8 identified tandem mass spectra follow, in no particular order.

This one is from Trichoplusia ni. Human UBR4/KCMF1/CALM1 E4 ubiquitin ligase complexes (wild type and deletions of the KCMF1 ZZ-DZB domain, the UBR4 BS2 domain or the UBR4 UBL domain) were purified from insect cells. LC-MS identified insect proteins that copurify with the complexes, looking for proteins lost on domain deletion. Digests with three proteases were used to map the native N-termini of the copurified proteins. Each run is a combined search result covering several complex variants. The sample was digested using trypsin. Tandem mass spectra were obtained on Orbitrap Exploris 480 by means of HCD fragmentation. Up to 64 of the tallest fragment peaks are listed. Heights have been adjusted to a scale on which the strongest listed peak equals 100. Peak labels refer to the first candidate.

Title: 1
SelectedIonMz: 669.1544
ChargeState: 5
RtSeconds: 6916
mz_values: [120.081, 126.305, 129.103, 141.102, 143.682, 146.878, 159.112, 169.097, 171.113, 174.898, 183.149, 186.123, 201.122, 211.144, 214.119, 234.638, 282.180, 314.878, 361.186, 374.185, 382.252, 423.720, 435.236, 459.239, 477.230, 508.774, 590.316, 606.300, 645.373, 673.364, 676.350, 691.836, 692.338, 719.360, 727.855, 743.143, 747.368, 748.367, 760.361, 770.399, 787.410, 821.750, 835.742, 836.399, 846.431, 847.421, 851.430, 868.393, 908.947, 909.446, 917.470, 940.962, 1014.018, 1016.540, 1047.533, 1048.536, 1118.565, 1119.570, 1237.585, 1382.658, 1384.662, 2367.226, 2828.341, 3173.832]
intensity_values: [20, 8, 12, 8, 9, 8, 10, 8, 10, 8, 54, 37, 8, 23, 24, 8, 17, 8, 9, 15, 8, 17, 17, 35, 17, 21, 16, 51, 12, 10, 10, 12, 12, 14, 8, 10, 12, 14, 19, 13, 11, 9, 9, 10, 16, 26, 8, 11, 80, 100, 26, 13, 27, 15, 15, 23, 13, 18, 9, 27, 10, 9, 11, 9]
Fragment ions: {"y11": 1382.66, "y11(2+)": 691.84, "y12(2+)": 760.36, "y15(2+)": 908.95, "y15(3+)": 606.30, "y17(2+)": 1014.02, "y17(3+)": 676.35, "b6": 747.37, "b6(2+)": 374.19, "b7": 846.43, "b7(2+)": 423.72, "b8": 917.47, "b8(2+)": 459.24, "b9": 1016.54, "b9(2+)": 508.77, "y1-18": 129.10, "int(PSLH)": 435.24, "int(PLPSLH)": 645.37, "immonium F": 120.08, "y11(2+) isotope": 692.34, "y15(2+) isotope": 909.45}
Rank 1: M[Oxidation]AC[Carbamidomethyl]RVLVAVLSVPLPSLHPEFDRFVETDK
Match confidence: 0.90
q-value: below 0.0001
Protein's organism: Trichoplusia ni
Observed mass: 3340.736 Da

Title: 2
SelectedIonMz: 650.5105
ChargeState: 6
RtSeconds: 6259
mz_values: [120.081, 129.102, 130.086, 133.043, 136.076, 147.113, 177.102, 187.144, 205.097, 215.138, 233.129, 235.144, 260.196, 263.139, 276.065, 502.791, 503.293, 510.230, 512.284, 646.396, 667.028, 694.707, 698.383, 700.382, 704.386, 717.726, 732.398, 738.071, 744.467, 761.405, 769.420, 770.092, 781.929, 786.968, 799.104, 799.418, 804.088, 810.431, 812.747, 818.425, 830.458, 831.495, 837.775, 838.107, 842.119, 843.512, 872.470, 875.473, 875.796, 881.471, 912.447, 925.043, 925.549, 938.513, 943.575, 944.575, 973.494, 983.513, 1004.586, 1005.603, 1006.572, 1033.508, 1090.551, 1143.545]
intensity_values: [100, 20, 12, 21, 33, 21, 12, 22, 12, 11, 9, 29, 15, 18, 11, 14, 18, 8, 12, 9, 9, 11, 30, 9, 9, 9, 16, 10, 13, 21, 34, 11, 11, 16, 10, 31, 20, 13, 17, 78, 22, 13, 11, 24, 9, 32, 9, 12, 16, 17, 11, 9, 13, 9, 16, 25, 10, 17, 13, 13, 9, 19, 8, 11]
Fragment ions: {"y1": 147.11, "y2": 260.20, "y4": 512.28, "y6": 698.38, "y7": 769.42, "y9": 983.51, "y10": 1143.55, "b2": 215.14, "b18(3+)": 704.39, "b19(3+)": 738.07, "b23(3+)": 881.47, "y1-18": 129.10, "y1-17": 130.09, "b7-18": 843.51, "a2": 187.14, "immonium C(cam)": 133.04, "immonium Y": 136.08}
Rank 1: LTYIRTLPNRDMLSVTHVTISETLC[Carbamidomethyl]DVASVHDLK
Match confidence: 0.90
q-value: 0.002
Protein's organism: Trichoplusia ni
Observed mass: 3897.019 Da

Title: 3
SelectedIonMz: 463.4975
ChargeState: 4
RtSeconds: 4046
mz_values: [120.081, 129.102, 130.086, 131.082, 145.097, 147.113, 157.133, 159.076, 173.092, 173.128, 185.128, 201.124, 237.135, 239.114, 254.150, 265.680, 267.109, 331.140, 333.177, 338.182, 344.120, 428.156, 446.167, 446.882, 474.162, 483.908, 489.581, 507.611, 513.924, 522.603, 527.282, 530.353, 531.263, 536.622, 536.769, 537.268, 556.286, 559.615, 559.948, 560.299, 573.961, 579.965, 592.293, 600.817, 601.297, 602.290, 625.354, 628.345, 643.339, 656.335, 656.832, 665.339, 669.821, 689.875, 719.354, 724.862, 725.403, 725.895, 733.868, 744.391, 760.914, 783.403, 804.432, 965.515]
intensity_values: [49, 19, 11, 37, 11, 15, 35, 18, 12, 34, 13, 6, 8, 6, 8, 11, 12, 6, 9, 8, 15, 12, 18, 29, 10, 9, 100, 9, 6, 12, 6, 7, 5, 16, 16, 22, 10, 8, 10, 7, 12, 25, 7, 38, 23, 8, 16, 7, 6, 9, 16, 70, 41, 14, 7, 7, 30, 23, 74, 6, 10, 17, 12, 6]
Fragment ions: {"y1": 147.11, "y4": 530.35, "y4(2+)": 265.68, "y8(2+)": 527.28, "y9(2+)": 600.82, "y10(2+)": 665.34, "y11(2+)": 733.87, "y11(3+)": 489.58, "y12(2+)": 783.40, "y12(3+)": 522.60, "y13(3+)": 556.29, "y14(3+)": 579.97, "b2": 185.13, "y1-18": 129.10, "y1-17": 130.09, "y10-18(2+)": 656.34, "y11-18(2+)": 724.86, "a2": 157.13, "int(AT-28)": 145.10, "int(AT)": 173.09, "int(TV-28)": 173.13, "int(TV)": 201.12, "int(VH)": 237.14, "int(HE-28)": 239.11, "int(HE)": 267.11, "int(TVH)": 338.18, "immonium F": 120.08}
Rank 1: LATVHEFNFFDRARK
Match confidence: 0.99
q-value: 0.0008
Observed mass: 1849.961 Da

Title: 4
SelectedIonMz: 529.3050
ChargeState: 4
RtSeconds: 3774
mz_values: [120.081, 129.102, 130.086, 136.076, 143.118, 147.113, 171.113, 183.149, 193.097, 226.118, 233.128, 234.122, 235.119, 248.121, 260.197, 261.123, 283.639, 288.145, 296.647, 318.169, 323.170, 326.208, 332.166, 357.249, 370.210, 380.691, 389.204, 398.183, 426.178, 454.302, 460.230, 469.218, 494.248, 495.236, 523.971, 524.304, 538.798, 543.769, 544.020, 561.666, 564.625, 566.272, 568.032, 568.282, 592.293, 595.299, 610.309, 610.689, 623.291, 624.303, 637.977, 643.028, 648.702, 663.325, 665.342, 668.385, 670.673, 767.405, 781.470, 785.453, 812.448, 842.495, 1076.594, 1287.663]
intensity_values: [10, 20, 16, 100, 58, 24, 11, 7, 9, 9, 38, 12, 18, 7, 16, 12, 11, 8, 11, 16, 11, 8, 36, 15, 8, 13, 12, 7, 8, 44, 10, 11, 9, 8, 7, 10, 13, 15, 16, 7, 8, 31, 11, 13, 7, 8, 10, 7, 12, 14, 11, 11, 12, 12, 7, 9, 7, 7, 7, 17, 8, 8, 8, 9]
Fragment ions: {"y1": 147.11, "y2": 260.20, "y5": 668.39, "y6": 781.47, "y13(2+)": 785.45, "y13(3+)": 523.97, "y14(3+)": 561.67, "y15(3+)": 610.69, "y16(3+)": 648.70, "b2": 171.11, "y1-18": 129.10, "y1-17": 130.09, "b6-17": 665.34, "a2": 143.12, "immonium F": 120.08, "y13(3+) isotope": 524.30}
Rank 1: GLNFLHSRTPPIIHRDLK
Match confidence: 0.90
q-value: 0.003
Protein's organism: Trichoplusia ni
Observed mass: 2113.191 Da

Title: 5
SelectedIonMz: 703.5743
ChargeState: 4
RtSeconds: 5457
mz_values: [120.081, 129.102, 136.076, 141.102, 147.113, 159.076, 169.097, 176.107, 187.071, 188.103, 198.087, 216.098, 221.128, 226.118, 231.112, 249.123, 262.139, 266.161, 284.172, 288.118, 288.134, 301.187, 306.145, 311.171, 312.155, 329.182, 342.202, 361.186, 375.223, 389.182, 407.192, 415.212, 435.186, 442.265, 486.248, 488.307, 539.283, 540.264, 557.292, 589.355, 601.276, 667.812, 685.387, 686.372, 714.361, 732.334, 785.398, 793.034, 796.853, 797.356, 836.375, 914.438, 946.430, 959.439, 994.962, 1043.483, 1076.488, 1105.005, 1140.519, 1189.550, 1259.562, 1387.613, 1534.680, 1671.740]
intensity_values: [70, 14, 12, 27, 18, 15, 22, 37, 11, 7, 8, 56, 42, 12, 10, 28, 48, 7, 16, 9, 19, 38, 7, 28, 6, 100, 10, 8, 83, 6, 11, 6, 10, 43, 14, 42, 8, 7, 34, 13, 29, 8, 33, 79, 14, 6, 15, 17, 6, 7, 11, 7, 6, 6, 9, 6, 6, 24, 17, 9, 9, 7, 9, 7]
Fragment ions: {"y1": 147.11, "y2": 284.17, "y3": 415.21, "y4": 486.25, "y5": 601.28, "y6": 714.36, "y7": 785.40, "y8": 914.44, "y9": 1043.48, "y11": 1259.56, "y12": 1387.61, "y13": 1534.68, "y14": 1671.74, "y14(2+)": 836.38, "y16(2+)": 959.44, "y17(2+)": 994.96, "y18(2+)": 1076.49, "y19(2+)": 1105.01, "y21(3+)": 793.03, "b2": 249.12, "b3": 306.15, "b4": 435.19, "y1-18": 129.10, "y2-18": 266.16, "b2-18": 231.11, "b3-18": 288.13, "a2": 221.13, "a4": 407.19, "int(PAG)": 226.12, "int(TGE)": 288.12, "int(PAGY)": 389.18, "immonium F": 120.08, "immonium Y": 136.08}
Rank 1: FTGEPAGYAFVHFQTDEEAIDAMHK
Match confidence: 0.99
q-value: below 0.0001
Protein's organism: Trichoplusia ni
Observed mass: 2810.268 Da

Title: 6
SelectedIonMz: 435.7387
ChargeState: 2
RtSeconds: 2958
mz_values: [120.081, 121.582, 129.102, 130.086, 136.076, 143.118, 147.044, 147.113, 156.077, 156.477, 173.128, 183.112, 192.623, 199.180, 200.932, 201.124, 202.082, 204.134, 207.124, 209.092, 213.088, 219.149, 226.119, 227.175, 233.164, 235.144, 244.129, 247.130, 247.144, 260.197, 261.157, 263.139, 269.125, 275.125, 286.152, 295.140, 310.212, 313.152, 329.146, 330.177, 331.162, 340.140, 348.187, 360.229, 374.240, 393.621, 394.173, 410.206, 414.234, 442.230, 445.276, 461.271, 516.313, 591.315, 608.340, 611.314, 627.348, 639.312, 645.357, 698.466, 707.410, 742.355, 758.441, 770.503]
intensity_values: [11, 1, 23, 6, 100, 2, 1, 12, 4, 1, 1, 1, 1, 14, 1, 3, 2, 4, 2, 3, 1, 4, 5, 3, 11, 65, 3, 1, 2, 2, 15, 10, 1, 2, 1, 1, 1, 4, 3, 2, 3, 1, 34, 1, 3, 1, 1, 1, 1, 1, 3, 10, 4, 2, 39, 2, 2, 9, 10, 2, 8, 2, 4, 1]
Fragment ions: {"y1": 147.11, "y2": 261.16, "y3": 348.19, "y4": 461.27, "y5": 608.34, "y6": 707.41, "b2": 263.14, "b3": 410.21, "y1-18": 129.10, "y1-17": 130.09, "y2-17": 244.13, "y3-18": 330.18, "y3-17": 331.16, "y5-17": 591.32, "a2": 235.14, "int(IS-28)": 173.13, "int(IS-18)": 183.11, "int(IS)": 201.12, "int(SN)": 202.08, "int(VF-28)": 219.15, "int(VF)": 247.14, "int(VFI)": 360.23, "immonium F": 120.08, "immonium Y": 136.08}
Rank 1: YVFISNK
Match confidence: 0.99
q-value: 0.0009
Protein's organism: Trichoplusia ni
Observed mass: 869.463 Da

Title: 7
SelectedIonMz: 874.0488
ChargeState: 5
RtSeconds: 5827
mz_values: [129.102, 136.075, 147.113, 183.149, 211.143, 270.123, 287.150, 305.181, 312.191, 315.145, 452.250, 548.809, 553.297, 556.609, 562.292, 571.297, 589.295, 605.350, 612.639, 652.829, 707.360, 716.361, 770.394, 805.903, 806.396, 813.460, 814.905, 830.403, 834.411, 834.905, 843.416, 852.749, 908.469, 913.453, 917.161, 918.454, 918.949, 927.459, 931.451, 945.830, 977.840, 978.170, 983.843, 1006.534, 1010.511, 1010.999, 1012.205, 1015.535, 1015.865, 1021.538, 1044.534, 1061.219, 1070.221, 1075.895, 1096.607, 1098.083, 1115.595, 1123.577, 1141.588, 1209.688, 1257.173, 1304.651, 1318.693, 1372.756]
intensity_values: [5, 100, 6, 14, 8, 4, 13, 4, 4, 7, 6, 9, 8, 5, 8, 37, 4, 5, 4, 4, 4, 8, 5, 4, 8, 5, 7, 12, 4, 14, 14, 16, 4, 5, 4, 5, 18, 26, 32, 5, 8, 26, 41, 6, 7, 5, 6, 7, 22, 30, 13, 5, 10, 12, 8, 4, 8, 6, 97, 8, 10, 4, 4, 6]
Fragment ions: {"y1": 147.11, "y3": 305.18, "y4": 452.25, "y5": 553.30, "y6": 716.36, "y7": 830.40, "y8": 931.45, "y9": 1044.53, "y10": 1141.59, "y10(2+)": 571.30, "y11": 1304.65, "y11(2+)": 652.83, "y19(2+)": 1115.60, "y22(2+)": 1257.17, "b2": 315.15, "b12(2+)": 707.36, "b14(2+)": 814.91, "b15(2+)": 843.42, "b17(2+)": 927.46, "b26(3+)": 945.83, "b27(3+)": 983.84, "b28(3+)": 1021.54, "b29(3+)": 1075.90, "y1-18": 129.10, "y10-18": 1123.58, "y10-18(2+)": 562.29, "b14-18(2+)": 805.90, "b14-17(2+)": 806.40, "b15-18(2+)": 834.41, "b15-17(2+)": 834.91, "b17-18(2+)": 918.45, "b17-17(2+)": 918.95, "a2": 287.15, "int(PL-28)": 183.15, "int(PL)": 211.14, "int(PLT)": 312.19, "int(PLTNY)": 589.30, "immonium Y": 136.08}
Rank 1: QWPARPGLQHQNSQGPAPSVTLNRTINLYPLTNYTFGTK
Match confidence: 0.90
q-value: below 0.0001
Protein's organism: Trichoplusia ni
Observed mass: 4365.208 Da

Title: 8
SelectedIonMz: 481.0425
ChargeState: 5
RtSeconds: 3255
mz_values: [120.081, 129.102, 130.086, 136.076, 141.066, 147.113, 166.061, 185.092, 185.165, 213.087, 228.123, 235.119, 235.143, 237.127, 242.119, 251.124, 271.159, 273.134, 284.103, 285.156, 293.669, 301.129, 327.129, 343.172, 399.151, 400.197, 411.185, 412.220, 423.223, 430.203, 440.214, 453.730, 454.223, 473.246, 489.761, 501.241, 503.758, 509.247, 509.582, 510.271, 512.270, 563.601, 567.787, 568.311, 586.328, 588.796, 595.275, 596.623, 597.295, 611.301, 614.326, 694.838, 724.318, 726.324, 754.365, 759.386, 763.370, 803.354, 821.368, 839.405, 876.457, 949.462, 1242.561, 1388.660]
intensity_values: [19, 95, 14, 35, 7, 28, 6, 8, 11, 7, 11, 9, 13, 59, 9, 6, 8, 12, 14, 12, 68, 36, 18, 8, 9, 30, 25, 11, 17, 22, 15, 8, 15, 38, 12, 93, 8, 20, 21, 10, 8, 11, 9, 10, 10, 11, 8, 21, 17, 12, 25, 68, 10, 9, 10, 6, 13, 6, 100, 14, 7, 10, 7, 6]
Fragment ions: {"y1": 147.11, "y3": 423.22, "y5": 595.28, "y6": 724.32, "y7": 821.37, "y7(2+)": 411.19, "y8": 949.46, "y10(2+)": 588.80, "y12": 1388.66, "y12(2+)": 694.84, "y13(2+)": 763.37, "y13(3+)": 509.25, "y14(3+)": 563.60, "y15(3+)": 596.62, "b3": 343.17, "b4": 430.20, "b5": 501.24, "b5(2+)": 251.12, "b6": 614.33, "b8": 876.46, "y1-18": 129.10, "y1-17": 130.09, "y7-18": 803.35, "y13-18(2+)": 754.37, "b5-18(2+)": 242.12, "b6-17": 597.30, "a5": 473.25, "a6": 586.33, "int(PD-28)": 185.09, "int(PD)": 213.09, "int(HP)": 235.12, "int(YH-28)": 273.13, "int(YH)": 301.13, "int(PDN)": 327.13, "int(PEGD)": 399.15, "int(VYH)": 400.20, "int(KPEG)": 412.22, "int(PDNL)": 440.21, "int(PDNLK)": 568.31, "immonium F": 120.08, "immonium Y": 136.08, "y13(3+) isotope": 509.58}
Rank 1: GERSAIVYHPDNLKPEGDFEK
Match confidence: 0.99
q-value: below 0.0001
Protein's organism: Trichoplusia ni
Observed mass: 2400.176 Da